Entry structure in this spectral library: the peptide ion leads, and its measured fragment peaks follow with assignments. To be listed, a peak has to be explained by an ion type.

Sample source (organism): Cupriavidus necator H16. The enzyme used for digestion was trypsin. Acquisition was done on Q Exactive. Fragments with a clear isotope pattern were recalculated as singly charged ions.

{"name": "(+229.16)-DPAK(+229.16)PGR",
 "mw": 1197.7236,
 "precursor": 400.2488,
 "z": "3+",
 "peakList": [[112.088,7,"imm(R-NH3)"],[157.109,2,"y1-H2O"],[158.093,7,"y1-NH3"],[175.120,25,"y1"],[215.115,2,"y2-NH3"],[230.171,49,"tag ion"],[232.141,3,"y2"],[312.168,10,"y3-NH3"],[329.194,8,"y3"],[345.199,40,"b1"],[442.251,2,"b2"],[513.285,2,"b3"],[526.357,7,"internal PAK(+229.16)"],[757.492,2,"y5"],[837.518,2,"y6-NH3"],[842.553,11,"a4"],[854.544,94,"y6"],[870.548,22,"b4"],[1024.624,3,"b6"],[1198.731,100,"precursor"]]}
ID confidence: firm, 99%

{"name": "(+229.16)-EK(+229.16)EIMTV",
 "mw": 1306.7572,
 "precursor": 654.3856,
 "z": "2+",
 "peakList": [[104.054,2,"imm(M)"],[201.124,1,"y2-H2O"],[219.135,5,"y2"],[230.172,19,"tag ion"],[331.219,3,"a1"],[359.215,6,"b1"],[688.479,3,"a2"],[716.474,5,"b2"],[817.522,16,"a3"],[845.517,63,"b3"],[930.607,21,"a4"],[949.562,3,"y6"],[958.602,41,"b4"],[1061.647,13,"a5"],[1089.642,34,"b5"],[1162.694,8,"a6"],[1172.679,5,"b6-H2O"],[1190.690,13,"b6"],[1307.769,100,"precursor"]]}
ID confidence: firm, 98%